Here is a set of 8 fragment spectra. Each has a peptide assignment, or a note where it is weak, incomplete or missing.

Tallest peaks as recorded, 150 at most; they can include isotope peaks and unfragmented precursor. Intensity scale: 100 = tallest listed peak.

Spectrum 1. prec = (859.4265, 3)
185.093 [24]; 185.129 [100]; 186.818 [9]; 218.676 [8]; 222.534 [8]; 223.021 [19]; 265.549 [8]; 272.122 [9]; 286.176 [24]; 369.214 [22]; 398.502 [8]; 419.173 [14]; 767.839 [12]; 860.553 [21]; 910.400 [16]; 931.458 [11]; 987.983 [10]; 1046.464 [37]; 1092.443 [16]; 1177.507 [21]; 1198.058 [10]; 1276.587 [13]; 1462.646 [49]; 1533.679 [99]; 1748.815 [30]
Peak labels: 185.129 (b2), 286.176 (b3), 369.214 (b4-H2O), 1046.464 (y8), 1177.507 (y9), 1276.587 (y10), 1462.646 (y12), 1533.679 (y13)
Call: AITTSELLTIAGEVMHNSQFEER
Estimated confidence: fairly high, 90%
Alternatives: none in contention
Bond coverage: 7 of 22
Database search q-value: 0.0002
Order not fixed by the main ion series: A1-I2, T4-I10, G12-E13, H16-R23

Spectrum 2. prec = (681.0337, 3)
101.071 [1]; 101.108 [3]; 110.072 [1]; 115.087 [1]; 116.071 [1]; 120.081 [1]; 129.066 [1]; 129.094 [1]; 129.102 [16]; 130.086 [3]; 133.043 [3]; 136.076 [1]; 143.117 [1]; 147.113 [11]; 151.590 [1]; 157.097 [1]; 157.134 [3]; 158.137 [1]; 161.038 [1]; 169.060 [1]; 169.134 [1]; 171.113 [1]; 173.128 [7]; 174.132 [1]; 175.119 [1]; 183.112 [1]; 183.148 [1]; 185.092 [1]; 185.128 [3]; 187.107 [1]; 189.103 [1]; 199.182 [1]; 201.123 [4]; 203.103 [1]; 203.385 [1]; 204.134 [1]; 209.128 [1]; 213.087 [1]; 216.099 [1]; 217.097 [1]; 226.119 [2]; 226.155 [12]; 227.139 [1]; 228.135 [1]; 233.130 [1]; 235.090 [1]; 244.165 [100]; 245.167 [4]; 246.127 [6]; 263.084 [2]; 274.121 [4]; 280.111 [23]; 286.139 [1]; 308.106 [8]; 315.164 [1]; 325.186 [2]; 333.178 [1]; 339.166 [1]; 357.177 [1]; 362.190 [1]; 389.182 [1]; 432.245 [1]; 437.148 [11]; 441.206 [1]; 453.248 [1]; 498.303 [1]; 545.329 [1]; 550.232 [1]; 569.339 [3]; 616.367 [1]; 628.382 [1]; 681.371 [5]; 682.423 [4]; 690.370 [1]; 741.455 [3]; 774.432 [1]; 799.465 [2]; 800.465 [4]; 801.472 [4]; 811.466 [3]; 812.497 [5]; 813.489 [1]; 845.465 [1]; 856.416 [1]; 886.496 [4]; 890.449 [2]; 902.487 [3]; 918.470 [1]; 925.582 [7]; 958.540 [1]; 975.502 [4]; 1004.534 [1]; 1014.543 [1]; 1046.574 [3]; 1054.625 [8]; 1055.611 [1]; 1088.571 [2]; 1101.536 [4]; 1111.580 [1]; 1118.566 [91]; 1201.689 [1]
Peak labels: 101.071 (imm. Q), 101.108 (imm. K), 129.102 (y1-H2O), 130.086 (y1-NH3), 147.113 (y1), 185.092 (b2-H2O), 187.107 (y2-NH3), 203.103 (b2), 204.134 (y2), 286.139 (b3-H2O), 315.164 (y3-H2O), 333.178 (y3), 357.177 (b4-H2O), 432.245 (y4), 545.329 (y5), 616.367 (y6), 774.432 (y8), 845.465 (y9), 902.487 (y10)
Call: TTTAPQVQAAGLGASAAIVEGK
Estimated confidence: low, 60%
Alternatives: none in contention

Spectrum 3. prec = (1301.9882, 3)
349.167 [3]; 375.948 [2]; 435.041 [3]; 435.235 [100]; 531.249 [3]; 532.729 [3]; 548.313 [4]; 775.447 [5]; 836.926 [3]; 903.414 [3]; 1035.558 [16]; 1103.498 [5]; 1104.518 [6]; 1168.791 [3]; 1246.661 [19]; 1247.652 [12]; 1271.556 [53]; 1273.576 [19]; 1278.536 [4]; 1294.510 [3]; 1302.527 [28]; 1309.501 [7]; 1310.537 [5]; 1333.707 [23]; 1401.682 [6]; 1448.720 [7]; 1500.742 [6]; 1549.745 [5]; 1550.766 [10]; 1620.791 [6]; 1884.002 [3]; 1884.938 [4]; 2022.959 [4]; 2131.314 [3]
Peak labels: 435.235 (y3), 548.313 (y4), 775.447 (y7), 903.414 (b8), 1035.558 (y9), 1103.498 (b10), 1246.661 (y11), 1333.707 (y12), 1401.682 (b13), 1448.720 (y13), 1500.742 (b14), 1549.745 (y14), 1620.791 (y15), 1884.002 (b18)
Call: SRAEEMAQSLGLQVNGIVSIEAATDSPNPYGGLIPYR
Estimated confidence: fairly high, 90%
Alternatives: none in contention
Bond coverage: 14 of 36
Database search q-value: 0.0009
Order not fixed by the main ion series: S1-Q8, S9-L10, G11-Q13, N15-V18, S19-A22, P27-N28, P29-Y30, G31-L33, P35-R37

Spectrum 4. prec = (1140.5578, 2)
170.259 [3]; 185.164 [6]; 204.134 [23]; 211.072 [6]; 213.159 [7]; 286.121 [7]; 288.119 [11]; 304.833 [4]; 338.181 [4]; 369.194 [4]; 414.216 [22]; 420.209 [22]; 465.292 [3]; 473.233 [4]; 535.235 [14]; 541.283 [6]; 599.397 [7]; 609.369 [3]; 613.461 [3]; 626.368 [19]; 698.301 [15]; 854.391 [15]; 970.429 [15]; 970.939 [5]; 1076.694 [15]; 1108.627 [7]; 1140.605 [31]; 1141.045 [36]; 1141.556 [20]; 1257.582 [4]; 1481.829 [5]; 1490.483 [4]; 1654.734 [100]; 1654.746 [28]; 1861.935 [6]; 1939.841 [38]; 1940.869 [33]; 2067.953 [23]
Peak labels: 185.164 (a2), 204.134 (y2), 213.159 (b2), 286.121 (int. PGM), 414.216 (int. KPGM), 420.209 (y4), 535.235 (y5), 626.368 (b6), 698.301 (y6), 854.391 (y8), 970.429 (y18^2), 970.939 (y18^2+i), 1654.746 (y15), 1939.841 (y18), 2067.953 (y19)
Call: LVKPGMPGPFC(+57.02)LEGVYDSEGK
Estimated confidence: fairly high, 90%
Alternatives: none in contention
Bond coverage: 8 of 20
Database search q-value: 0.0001
Order not fixed by the main ion series: L1-V2, P4-M6, P7-E13, G14-V15, S18-E19, G20-K21

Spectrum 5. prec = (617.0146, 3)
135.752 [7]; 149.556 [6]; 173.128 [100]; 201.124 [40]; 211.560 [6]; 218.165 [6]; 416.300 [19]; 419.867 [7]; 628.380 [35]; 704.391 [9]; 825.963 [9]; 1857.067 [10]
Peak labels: 173.128 (a2), 201.124 (b2), 416.300 (y3), 628.380 (y5), 704.391 (y12^2)
Call: SIIQNALKDTHPDIRK
Estimated confidence: fairly high, 90%
Alternatives: none in contention
Bond coverage: 4 of 15
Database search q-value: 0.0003
Order not fixed by the main ion series: S1-I2, I3-Q4, N5-H11, P12-D13, I14-K16

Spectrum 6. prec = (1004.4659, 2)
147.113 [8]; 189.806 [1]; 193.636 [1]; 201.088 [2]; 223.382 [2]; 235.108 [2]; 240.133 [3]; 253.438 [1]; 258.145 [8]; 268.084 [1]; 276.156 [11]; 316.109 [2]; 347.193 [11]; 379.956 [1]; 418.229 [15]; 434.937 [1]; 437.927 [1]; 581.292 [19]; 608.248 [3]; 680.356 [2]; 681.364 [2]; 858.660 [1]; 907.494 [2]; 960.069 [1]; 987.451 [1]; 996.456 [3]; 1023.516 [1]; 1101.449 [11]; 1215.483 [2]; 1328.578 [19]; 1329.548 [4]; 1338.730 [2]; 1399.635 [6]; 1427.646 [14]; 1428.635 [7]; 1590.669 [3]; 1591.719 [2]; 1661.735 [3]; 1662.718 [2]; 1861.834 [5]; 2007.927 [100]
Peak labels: 147.113 (y1), 201.088 (int. EA), 235.108 (int. YA), 258.145 (y2-H2O), 276.156 (y2), 316.109 (b3), 347.193 (y3), 418.229 (y4), 581.292 (y5), 608.248 (b11^2), 680.356 (y6), 907.494 (y8), 1101.449 (b10), 1215.483 (b11), 1328.578 (b12), 1427.646 (b13), 1661.735 (b15), 1861.834 (b17), 2007.927 (precursor)
Call: DEAEARNEADNLVYAAEK
Estimated confidence: high, 99%
Alternatives: none in contention
Bond coverage: 9 of 17
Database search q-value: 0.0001
Order not fixed by the main ion series: D1-A3, E4-D10

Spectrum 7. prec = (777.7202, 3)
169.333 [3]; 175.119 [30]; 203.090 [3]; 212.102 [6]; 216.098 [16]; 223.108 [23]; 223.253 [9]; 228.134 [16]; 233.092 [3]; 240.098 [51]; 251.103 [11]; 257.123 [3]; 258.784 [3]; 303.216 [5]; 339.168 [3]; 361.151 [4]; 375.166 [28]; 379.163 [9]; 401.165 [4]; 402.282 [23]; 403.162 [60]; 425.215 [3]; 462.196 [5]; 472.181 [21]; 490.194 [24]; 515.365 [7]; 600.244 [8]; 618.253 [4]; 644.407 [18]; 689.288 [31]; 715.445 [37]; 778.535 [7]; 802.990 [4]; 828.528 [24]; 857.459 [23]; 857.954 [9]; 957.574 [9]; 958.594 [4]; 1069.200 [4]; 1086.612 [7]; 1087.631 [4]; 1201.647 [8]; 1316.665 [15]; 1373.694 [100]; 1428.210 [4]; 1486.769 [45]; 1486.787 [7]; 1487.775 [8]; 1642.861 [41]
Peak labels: 175.119 (y1), 212.102 (a2), 216.098 (int. SQ), 223.108 (int. YS-CO), 228.134 (int. AGV), 233.092 (int. YS-H2O), 240.098 (b2), 251.103 (int. YS), 257.123 (int. QAG), 303.216 (y2), 361.151 (int. QYS-H2O), 375.166 (a3), 379.163 (int. QYS), 401.165 (int. LGDD), 402.282 (y3), 403.162 (b3), 462.196 (a4), 472.181 (b4-H2O), 490.194 (b4), 515.365 (y4), 600.244 (b5-H2O), 618.253 (b5), 644.407 (y5), 689.288 (b6), 715.445 (y6), 828.528 (y7), 857.459 (y16^2), 857.954 (y16^2+i), 957.574 (y8), 1086.612 (y9), 1201.647 (y10), 1316.665 (y11), 1373.694 (y12), 1486.769 (y13), 1487.775 (y13+i), 1642.861 (y15)
Call: (-17.03)-QQYSQAGVLGDDEELAEIVKR
Estimated confidence: high, 99%
Alternatives: none in contention
Bond coverage: 18 of 20
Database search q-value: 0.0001
Order not fixed by the main ion series: Q1-Q2, G7-V8

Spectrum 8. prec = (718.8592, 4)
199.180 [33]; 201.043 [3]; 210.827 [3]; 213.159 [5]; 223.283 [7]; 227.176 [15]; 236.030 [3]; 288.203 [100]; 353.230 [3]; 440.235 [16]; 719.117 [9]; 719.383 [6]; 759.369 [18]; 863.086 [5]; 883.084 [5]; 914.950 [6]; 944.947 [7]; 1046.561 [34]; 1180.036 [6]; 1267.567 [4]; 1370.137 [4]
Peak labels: 199.180 (a2), 227.176 (b2), 288.203 (y2), 1046.561 (y9)
Call: IIFADHNGTEIADSARDPSTTRTDLR
Estimated confidence: low, 60%
Alternatives: none in contention

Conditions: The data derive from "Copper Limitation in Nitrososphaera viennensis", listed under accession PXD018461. The sample is from Nitrososphaera viennensis EN76. Peptides were produced with trypsin as the protease. The measurements were made on Q Exactive Plus. Where isotope peaks gave a fragment's charge, it was converted to its singly charged m/z.